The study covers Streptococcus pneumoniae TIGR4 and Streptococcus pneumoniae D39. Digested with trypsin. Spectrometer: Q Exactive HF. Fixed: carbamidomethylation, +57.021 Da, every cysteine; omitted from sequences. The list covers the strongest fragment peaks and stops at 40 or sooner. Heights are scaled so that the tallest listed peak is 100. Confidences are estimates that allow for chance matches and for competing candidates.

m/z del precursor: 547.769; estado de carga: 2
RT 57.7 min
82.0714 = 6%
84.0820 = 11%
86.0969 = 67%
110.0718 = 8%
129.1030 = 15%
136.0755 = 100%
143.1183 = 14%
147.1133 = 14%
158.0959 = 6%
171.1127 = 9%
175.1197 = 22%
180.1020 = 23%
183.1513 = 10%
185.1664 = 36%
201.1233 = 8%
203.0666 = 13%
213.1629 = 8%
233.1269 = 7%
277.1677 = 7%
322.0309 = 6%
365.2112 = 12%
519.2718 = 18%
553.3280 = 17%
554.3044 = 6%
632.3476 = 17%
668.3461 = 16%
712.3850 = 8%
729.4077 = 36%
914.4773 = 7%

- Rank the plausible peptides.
  SDYPLNVMR - confident

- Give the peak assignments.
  {"L/I immonium": 86.10, "Y immonium": 136.08, "y1+": 175.12, "b2+": 203.07, "y6++": 365.21, "y4+": 519.27, "y5+": 632.35, "y6-NH3+": 712.39, "y6+": 729.41}

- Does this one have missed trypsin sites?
  It has none.

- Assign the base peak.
  At m/z 136.0755: Y immonium, corresponding to the immonium ion of tyrosine.